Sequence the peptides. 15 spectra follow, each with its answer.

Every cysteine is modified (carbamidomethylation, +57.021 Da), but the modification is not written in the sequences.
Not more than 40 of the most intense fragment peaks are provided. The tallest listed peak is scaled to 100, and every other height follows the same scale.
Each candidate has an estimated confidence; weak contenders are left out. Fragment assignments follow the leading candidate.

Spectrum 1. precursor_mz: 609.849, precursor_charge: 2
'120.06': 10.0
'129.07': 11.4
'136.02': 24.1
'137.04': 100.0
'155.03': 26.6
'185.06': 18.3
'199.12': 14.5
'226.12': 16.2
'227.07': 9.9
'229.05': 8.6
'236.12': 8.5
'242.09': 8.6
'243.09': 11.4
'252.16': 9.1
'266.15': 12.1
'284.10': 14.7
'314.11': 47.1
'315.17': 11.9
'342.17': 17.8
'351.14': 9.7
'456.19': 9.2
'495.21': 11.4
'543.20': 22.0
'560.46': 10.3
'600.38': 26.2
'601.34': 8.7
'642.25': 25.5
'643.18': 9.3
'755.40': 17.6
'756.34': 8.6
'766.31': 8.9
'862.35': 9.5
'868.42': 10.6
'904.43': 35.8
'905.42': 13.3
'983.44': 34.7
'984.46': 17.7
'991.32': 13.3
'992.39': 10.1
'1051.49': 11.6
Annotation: y1 155.03 | y2 284.10 | y4 456.19 | y5 543.20 | y6 642.25 | y7 755.40 | y8 868.42 | y9 983.44 | y10 2+ 560.46 | b2 236.12 | b3 351.14 | y1-H2O 137.04 | y2-H2O 266.15 | y6 M+1 643.18 | y7 M+1 756.34 | y9 M+1 984.46
Likeliest peptide: VK[Label:13C(6)15N(2)]DLIVSGDEK[Label:13C(6)15N(2)], probability 99%
Calculated monoisotopic mass: 1217.6838 Da

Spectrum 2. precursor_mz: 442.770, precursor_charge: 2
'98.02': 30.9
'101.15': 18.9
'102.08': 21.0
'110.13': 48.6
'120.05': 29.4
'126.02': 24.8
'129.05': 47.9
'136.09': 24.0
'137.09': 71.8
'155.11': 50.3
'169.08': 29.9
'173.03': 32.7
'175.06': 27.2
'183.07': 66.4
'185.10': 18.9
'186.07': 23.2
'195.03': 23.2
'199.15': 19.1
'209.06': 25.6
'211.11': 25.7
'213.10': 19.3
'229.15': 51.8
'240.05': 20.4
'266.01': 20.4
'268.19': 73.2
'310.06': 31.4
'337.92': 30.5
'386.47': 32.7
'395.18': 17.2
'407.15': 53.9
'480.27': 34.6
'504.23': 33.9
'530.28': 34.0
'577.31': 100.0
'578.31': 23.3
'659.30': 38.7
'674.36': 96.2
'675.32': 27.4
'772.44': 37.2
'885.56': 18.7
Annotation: y1 155.11 | y2 268.19 | y4 480.27 | y5 577.31 | y6 674.36 | y6 2+ 337.92 | y7 2+ 386.47 | b2 211.11 | y1-H2O 137.09 | a2 183.07 | y5 M+1 578.31 | y6 M+1 675.32
Likeliest peptide: LPPPPDIK[Label:13C(6)15N(2)], probability 99%
Calculated monoisotopic mass: 883.5259 Da

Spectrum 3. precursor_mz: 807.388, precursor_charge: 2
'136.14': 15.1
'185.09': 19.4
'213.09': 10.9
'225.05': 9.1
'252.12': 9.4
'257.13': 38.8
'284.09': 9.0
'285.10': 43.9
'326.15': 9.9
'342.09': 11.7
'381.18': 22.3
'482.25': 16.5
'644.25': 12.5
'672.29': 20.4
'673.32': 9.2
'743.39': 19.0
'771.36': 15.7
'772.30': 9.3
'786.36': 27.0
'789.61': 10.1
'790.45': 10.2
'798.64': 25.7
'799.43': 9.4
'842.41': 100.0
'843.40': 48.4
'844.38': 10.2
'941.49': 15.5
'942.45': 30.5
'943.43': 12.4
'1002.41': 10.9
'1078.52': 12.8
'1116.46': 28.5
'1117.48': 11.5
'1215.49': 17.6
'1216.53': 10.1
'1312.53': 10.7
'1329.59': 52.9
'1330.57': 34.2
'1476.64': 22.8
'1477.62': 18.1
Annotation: y1 185.09 | y2 284.09 | y3 381.18 | y6 786.36 | y8 1002.41 | y9 1116.46 | y11 1329.59 | y12 1476.64 | b2 285.10 | a2 257.13 | y10 or b10-H2O 1215.49 | b11-H2O or y11-NH3 1312.53 | precursor-H2O 2+ 798.64 | imm. Y 136.14 | y9 M+1 1117.48 | y12 M+1 1477.62
Likeliest peptide: HFNVNTDYQNPVR[Label:13C(6)15N(4)], probability 99%
Calculated monoisotopic mass: 1612.7622 Da

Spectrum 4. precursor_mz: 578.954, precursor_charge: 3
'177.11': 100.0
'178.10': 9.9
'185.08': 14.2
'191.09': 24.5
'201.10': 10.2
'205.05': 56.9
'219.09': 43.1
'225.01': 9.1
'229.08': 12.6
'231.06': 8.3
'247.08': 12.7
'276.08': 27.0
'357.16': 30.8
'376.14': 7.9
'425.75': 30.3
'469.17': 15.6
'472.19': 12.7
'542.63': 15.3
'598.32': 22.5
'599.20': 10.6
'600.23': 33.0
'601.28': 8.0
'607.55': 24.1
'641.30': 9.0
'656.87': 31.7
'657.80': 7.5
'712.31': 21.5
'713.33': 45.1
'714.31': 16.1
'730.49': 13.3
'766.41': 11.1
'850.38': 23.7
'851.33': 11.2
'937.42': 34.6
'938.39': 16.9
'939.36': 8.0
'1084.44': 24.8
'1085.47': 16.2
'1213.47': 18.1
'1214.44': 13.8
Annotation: y1 185.08 | y3 357.16 | y4 472.19 | y5 600.23 | y6 713.33 | y7 850.38 | y7 2+ 425.75 | y8 937.42 | y8 2+ 469.17 | y9 1084.44 | y9 2+ 542.63 | y10 1213.47 | y10 2+ 607.55 | y11 2+ 656.87 | y12 2+ 730.49 | b2 205.05 | b3 276.08 | y10-H2O 2+ 598.32 | a2 177.11 | y5 M+1 601.28 | y6 M+1 714.31 | y7 M+1 851.33 | y8 M+1 938.39 | y9 M+1 1085.47 | y10 M+1 1214.44
Likeliest peptide: GFAFVEFSHLQDATR[Label:13C(6)15N(4)], probability 99%
Calculated monoisotopic mass: 1733.8401 Da

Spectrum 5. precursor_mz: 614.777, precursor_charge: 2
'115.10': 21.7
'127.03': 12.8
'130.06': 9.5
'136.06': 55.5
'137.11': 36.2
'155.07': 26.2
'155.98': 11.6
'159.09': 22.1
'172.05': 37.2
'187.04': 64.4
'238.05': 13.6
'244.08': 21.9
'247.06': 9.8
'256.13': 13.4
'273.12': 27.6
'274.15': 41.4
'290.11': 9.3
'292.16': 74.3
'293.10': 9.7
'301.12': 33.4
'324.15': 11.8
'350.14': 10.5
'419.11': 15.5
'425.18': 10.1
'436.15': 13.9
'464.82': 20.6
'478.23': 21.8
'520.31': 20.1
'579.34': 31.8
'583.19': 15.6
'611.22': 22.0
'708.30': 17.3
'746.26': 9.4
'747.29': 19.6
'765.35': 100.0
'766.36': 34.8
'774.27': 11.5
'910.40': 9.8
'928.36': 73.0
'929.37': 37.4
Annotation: y1 155.07 | y2 292.16 | y3 478.23 | y4 579.34 | y5 708.30 | y6 765.35 | y7 928.36 | y7 2+ 464.82 | b2 115.10 | b3 172.05 | b4 301.12 | y2-H2O 274.15 | y6-H2O 747.29 | y7-H2O 910.40 | a4 273.12 | a5 436.15 | imm. Y 136.06 | imm. W 159.09 | y6 M+1 766.36 | y7 M+1 929.37
Likeliest peptide: GGGEYGETWHK[Label:13C(6)15N(2)], probability 99%
Calculated monoisotopic mass: 1227.5400 Da

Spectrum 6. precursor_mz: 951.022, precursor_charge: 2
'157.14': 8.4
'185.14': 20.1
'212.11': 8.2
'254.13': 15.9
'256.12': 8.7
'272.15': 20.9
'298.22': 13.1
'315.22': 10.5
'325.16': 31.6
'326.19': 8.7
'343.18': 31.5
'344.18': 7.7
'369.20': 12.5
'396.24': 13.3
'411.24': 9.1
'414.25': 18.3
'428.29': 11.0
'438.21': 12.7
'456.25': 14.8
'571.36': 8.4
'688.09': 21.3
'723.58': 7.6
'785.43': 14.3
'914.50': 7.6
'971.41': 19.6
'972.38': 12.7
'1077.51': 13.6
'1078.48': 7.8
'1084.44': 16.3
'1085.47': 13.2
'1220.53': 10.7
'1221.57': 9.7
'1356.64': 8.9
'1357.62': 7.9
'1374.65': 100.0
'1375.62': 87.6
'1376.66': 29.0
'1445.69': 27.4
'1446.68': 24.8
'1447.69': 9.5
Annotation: y6 785.43 | y7 914.50 | y8 1077.51 | y11 1374.65 | y11 2+ 688.09 | y12 1445.69 | y12 2+ 723.58 | b2 185.14 | b3 272.15 | b4 343.18 | b5 456.25 | y11-H2O 1356.64 | b3-H2O 254.13 | b4-H2O 325.16 | b5-H2O 438.21 | a2 157.14 | a4 315.22 | a5 428.29 | y8 M+1 1078.48 | y11 M+1 1375.62 | y12 M+1 1446.68
Likeliest peptide: LASALAPSIYEHEDIK[Label:13C(6)15N(2)]K[Label:13C(6)15N(2)], probability 99%
Calculated monoisotopic mass: 1900.0277 Da

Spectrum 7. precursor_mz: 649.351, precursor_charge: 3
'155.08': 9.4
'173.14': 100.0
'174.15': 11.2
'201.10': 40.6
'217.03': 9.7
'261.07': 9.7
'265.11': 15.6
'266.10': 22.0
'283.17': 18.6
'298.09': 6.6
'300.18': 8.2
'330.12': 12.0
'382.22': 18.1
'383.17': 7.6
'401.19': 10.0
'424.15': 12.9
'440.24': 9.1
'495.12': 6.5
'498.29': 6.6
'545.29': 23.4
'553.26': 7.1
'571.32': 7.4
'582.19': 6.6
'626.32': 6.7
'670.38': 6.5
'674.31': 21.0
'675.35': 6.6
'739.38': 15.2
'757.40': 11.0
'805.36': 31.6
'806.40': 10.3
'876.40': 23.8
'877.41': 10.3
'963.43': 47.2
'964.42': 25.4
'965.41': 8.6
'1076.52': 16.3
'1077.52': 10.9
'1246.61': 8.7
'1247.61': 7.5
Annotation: y1 155.08 | y2 283.17 | y3 382.22 | y4 545.29 | y5 674.31 | y6 805.36 | y7 876.40 | y8 963.43 | y9 1076.52 | y11 1246.61 | b2 201.10 | b3 300.18 | b8 757.40 | b12 2+ 571.32 | y2-H2O 265.11 | y2-NH3 266.10 | b5-H2O 498.29 | b8-H2O 739.38 | a2 173.14 | y5 M+1 675.35 | y6 M+1 806.40 | y7 M+1 877.41 | y8 M+1 964.42 | y9 M+1 1077.52 | y11 M+1 1247.61
Likeliest peptide: SIVSELAGLLSAMEYVQK[Label:13C(6)15N(2)], probability 99%
Calculated monoisotopic mass: 1945.0322 Da

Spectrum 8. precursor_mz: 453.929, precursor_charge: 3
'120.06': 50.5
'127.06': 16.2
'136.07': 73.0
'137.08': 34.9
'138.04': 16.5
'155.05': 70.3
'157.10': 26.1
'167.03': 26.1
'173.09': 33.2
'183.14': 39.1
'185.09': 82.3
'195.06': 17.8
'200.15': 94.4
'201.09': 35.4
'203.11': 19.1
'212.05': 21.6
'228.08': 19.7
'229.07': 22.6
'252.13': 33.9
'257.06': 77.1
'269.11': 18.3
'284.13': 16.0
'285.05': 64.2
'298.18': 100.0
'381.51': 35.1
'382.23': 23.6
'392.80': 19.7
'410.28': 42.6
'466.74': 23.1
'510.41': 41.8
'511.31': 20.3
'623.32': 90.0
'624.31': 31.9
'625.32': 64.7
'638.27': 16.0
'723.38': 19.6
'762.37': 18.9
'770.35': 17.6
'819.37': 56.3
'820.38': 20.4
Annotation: y1 185.09 | y2 284.13 | y5 625.32 | y6 762.37 | y6 2+ 381.51 | y7 819.37 | y7 2+ 410.28 | y8 2+ 466.74 | y9 2+ 510.41 | y11 2+ 623.32 | b2 228.08 | y1-H2O 167.03 | a2 200.15 | y7 M+1 820.38
Likeliest peptide: NLLSLGHNNIVR[Label:13C(6)15N(4)], probability 99%
Calculated monoisotopic mass: 1358.7658 Da

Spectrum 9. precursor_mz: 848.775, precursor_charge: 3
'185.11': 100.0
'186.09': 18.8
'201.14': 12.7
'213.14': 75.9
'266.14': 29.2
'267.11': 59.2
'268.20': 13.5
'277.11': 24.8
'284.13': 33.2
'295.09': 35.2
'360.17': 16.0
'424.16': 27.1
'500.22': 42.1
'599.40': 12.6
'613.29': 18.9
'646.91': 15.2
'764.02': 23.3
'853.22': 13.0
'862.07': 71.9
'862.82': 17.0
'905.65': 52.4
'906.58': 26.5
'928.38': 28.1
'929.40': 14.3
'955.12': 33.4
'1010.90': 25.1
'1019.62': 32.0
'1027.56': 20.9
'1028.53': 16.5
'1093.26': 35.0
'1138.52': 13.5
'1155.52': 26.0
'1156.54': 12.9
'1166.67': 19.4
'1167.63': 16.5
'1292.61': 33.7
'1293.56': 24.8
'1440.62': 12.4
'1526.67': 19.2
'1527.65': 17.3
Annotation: y2 284.13 | y4 500.22 | y5 613.29 | y8 928.38 | y9 1027.56 | y10 1155.52 | y11 1292.61 | y11 2+ 646.91 | y13 1526.67 | y13 2+ 764.02 | y15 2+ 862.07 | y16 2+ 905.65 | y17 2+ 955.12 | y18 2+ 1019.62 | y19 2+ 1093.26 | y20 2+ 1166.67 | b2 213.14 | b3 360.17 | y2-H2O 266.14 | y2-NH3 267.11 | y10-NH3 1138.52 | a2 185.11 | y8 M+1 929.40 | y9 M+1 1028.53 | y10 M+1 1156.54 | y11 M+1 1293.56 | y13 M+1 1527.65
Likeliest peptide: LVFFEVSPVSFHQVSEVLSEEK[Label:13C(6)15N(2)], probability 99%
Calculated monoisotopic mass: 2543.3039 Da

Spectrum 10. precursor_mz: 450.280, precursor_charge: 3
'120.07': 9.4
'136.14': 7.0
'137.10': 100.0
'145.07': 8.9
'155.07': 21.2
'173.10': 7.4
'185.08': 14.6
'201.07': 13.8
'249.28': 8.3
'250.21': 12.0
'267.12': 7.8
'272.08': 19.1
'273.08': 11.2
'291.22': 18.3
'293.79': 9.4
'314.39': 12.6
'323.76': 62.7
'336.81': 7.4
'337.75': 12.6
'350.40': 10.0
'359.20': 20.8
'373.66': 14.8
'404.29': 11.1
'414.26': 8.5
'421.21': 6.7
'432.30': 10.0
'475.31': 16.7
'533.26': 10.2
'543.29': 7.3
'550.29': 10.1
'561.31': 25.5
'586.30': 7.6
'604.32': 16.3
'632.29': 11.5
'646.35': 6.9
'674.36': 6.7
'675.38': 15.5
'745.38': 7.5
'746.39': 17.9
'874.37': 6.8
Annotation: y1 155.07 | y2 291.22 | y3 404.29 | y4 475.31 | y5 604.32 | y6 675.38 | b3 432.30 | b4 561.31 | b5 674.36 | b5 2+ 337.75 | b6 745.38 | b6 2+ 373.66 | b6 3+ 249.28 | b7 874.37 | y1-H2O 137.10 | y5-H2O 586.30 | y5-H2O 2+ 293.79 | b3-H2O 414.26 | b4-H2O 543.29 | a4 533.26 | a5 646.35
Likeliest peptide: R[Label:13C(6)15N(4)]K[Label:13C(6)15N(2)]EELAEALK[Label:13C(6)15N(2)]K[Label:13C(6)15N(2)], probability 99%
Calculated monoisotopic mass: 1347.8176 Da

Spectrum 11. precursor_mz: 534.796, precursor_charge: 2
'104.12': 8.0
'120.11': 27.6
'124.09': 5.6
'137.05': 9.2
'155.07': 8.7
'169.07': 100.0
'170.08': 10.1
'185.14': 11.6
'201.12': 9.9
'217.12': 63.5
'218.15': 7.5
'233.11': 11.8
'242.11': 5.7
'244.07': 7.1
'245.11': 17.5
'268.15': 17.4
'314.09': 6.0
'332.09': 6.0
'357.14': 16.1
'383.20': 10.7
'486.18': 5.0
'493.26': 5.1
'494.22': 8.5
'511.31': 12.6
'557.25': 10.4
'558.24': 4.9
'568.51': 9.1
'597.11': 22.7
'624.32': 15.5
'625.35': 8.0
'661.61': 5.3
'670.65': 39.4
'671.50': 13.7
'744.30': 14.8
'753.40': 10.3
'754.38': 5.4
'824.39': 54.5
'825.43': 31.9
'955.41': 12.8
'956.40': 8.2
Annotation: y1 155.07 | y2 268.15 | y3 383.20 | y4 511.31 | y5 624.32 | y6 753.40 | y7 824.39 | y8 955.41 | b2 245.11 | b5 558.24 | y1-H2O 137.05 | y4-H2O 493.26 | y4-NH3 494.22 | a2 217.12 | imm. M 104.12 | y5 M+1 625.35 | y6 M+1 754.38 | y7 M+1 825.43 | y8 M+1 956.40
Likeliest peptide: LMAEIQDLK[Label:13C(6)15N(2)], probability 99%
Calculated monoisotopic mass: 1067.5776 Da

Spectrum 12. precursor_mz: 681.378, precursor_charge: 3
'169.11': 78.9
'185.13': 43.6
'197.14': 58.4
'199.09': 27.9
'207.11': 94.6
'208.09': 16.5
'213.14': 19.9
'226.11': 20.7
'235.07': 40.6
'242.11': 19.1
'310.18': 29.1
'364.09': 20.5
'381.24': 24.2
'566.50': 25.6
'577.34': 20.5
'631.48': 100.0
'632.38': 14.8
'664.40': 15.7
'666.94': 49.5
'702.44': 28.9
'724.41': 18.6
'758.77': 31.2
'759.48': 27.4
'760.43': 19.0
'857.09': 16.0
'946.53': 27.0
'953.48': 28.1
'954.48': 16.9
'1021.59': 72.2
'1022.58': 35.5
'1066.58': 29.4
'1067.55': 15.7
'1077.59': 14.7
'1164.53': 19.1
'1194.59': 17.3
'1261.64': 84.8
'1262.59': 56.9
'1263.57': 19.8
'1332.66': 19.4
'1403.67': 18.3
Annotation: y6 2+ 381.24 | y7 946.53 | y8 1077.59 | y9 1164.53 | y10 1261.64 | y10 2+ 631.48 | y11 1332.66 | y11 2+ 666.94 | y12 1403.67 | y12 2+ 702.44 | y13 2+ 758.77 | y15 2+ 857.09 | b2-H2O or y3 2+ 199.09 | y10 M+1 1262.59
Likeliest peptide: ESLPVIAAPSMWTR[Label:13C(6)15N(4)]PQIK[Label:13C(6)15N(2)], probability 99%
Calculated monoisotopic mass: 2041.1149 Da

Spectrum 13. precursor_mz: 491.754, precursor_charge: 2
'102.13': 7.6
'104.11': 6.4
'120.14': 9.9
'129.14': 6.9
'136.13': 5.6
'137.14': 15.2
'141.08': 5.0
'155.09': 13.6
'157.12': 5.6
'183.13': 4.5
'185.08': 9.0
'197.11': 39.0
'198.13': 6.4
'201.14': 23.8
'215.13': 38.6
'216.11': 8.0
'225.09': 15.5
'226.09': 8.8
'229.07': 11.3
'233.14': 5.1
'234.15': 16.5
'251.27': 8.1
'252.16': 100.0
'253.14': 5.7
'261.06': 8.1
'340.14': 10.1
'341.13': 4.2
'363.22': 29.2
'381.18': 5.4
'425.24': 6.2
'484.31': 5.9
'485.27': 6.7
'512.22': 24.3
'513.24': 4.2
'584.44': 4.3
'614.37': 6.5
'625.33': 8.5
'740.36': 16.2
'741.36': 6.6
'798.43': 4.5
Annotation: y1 155.09 | y2 252.16 | y3 381.18 | y4 512.22 | y5 625.33 | y6 740.36 | y1-H2O 137.14 | y2-H2O 234.15 | y3-H2O 363.22 | b2-H2O 225.09 | b3-H2O 340.14 | a1 102.13 | a2 215.13 | imm. M 104.11 | y4 M+1 513.24 | y6 M+1 741.36
Likeliest peptide: ELDIMEPK[Label:13C(6)15N(2)], probability 99%
Calculated monoisotopic mass: 981.4932 Da

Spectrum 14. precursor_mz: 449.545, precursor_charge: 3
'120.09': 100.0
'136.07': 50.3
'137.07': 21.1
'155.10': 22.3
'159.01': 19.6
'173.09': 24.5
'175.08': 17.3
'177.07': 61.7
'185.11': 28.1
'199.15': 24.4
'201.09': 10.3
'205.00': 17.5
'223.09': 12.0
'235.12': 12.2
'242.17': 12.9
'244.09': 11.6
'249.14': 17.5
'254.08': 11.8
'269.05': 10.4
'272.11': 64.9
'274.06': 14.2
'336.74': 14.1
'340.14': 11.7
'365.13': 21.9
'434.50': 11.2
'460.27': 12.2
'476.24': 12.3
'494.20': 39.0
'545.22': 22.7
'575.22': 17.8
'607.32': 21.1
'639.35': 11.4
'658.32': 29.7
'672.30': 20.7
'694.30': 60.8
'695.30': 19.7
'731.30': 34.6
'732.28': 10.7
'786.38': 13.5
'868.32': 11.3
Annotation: y1 185.11 | y2 272.11 | y5 545.22 | y6 731.30 | y7 868.32 | y2-H2O 254.08 | a2 249.14 | imm. Y 136.07 | imm. W 159.01 | y6 M+1 732.28
Likeliest peptide: IYAMHWGTDSR[Label:13C(6)15N(4)], probability 99%
Calculated monoisotopic mass: 1345.6113 Da

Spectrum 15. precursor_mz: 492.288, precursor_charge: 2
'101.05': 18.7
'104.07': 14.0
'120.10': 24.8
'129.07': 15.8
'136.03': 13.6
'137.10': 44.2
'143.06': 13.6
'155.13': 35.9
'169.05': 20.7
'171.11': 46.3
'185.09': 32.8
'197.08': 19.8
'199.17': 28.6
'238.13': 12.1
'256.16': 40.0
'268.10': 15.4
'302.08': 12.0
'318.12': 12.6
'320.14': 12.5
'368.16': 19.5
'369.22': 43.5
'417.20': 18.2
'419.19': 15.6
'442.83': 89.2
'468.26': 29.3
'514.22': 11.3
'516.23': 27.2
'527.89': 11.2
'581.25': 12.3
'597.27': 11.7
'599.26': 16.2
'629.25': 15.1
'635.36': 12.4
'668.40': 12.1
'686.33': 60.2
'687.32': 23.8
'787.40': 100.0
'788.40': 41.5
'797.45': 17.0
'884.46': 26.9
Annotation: y1 155.13 | y2 256.16 | y3 369.22 | y4 468.26 | y5 599.26 | y6 686.33 | y7 787.40 | y8 884.46 | y8 2+ 442.83 | b2 197.08 | b5 516.23 | y1-H2O 137.10 | y2-H2O 238.13 | y6-H2O 668.40 | b6-H2O 597.27 | a2 169.05 | imm. M 104.07 | y6 M+1 687.32 | y7 M+1 788.40
Likeliest peptide: VPTSMVLTK[Label:13C(6)15N(2)], probability 99%
Calculated monoisotopic mass: 982.5613 Da

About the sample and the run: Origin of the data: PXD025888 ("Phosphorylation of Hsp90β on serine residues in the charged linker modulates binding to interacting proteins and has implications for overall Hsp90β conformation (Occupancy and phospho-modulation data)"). The sample is from Homo sapiens. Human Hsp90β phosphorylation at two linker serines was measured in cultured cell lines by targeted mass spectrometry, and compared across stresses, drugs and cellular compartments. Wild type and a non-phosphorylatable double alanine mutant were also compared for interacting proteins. Instrument: Orbitrap Fusion. Fragments were measured at unit resolution, so match them within 0.5 m/z.